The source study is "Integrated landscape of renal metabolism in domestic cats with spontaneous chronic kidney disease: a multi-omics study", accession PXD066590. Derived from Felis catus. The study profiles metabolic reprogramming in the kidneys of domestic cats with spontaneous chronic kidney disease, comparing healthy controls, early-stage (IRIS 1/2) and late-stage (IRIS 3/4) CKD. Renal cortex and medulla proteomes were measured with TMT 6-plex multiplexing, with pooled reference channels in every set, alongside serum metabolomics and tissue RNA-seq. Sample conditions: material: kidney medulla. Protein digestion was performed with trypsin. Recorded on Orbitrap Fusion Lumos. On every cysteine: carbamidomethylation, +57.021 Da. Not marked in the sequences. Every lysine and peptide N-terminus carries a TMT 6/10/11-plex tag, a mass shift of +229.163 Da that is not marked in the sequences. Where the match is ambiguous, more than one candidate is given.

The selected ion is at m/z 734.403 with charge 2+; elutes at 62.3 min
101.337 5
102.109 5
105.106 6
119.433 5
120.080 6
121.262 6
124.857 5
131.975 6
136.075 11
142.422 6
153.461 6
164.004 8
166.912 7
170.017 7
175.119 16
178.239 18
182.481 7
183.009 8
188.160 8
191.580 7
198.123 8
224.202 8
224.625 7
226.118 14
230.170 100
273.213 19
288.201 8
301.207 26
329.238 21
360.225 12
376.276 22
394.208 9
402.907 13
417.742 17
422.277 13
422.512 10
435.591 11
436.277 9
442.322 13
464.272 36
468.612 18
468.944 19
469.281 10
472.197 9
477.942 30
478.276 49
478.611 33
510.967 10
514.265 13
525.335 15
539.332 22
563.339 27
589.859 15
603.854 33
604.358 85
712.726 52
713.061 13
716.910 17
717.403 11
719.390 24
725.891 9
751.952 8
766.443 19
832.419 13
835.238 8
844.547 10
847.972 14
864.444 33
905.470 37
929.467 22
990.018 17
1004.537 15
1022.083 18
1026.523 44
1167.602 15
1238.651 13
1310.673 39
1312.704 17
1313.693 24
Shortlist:
  AYVWDNNK: 99%
Modified residues: only the fixed ones; Calculated monoisotopic mass: 1466.7924 Da; Explained intensity: 33%; From protein: Acetyl-CoA carboxylase 1 (ACACA, A0ABI8ACI9); Residues: 2300-2307
Fragment assignments:
136.08: imm(Y)
230.17: whole tag
273.21: a1
301.21: b1
376.28: y1
436.28: a2
464.27: b2
563.34: b3
604.36: y3
719.39: y4
725.89: precursor-NH3(2+)
864.44: b5
905.47: y5
1004.54: y6
1167.60: y7